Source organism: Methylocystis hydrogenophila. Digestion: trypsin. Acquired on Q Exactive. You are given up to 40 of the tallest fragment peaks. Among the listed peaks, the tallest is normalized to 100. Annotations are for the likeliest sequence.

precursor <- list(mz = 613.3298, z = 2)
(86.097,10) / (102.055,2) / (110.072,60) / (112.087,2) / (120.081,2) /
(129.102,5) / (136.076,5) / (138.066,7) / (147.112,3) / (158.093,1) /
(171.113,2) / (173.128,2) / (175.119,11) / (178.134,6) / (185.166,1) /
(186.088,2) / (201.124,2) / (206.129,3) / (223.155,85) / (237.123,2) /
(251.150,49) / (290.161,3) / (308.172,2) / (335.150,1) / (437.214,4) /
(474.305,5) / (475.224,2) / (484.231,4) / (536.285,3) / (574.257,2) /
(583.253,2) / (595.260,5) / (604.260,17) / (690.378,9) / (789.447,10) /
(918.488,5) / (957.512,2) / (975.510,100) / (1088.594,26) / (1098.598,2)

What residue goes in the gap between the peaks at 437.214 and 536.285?
Gap: 99.071 | Match: valine (V) | Residue mass: 99.068

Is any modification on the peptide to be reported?
No, none.

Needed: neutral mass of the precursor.
Result 1224.645 Da; calc: (m/z − 1.00728) × 2.

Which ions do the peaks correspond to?
175.119 -> y1 +R, 474.305 -> y4 +LSV, 690.378 -> y6 +SE, 789.447 -> y7 +V, 918.488 -> y8 +E, 975.510 -> y9 +G, 1088.594 -> y10 +I, 251.150 -> b2 +HI, 308.172 -> b3 +G, 437.214 -> b4 +E, 536.285 -> b5 +V, 158.093 -> y1-17, 290.161 -> b3-18, 223.155 -> a2, 171.113 -> internal IG, 173.128 -> internal LS-28, 201.124 -> internal LS, 86.097 -> immonium L/I, 102.055 -> immonium E, 110.072 -> immonium H, 112.087 -> immonium R-17

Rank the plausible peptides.
HIGEVSELSVR
Posterior probability: 99%

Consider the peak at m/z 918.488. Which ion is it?
That peak, m/z 918.488, is y8: the last 8 residues (EVSELSVR), charge 1+.

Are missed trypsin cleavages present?
No missed sites.

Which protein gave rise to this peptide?
UvrABC system protein A (uvrA, A0A9W6GVN1, Methylocystis echinoides), residues 495 to 505; number of other genes with the same peptide: 1.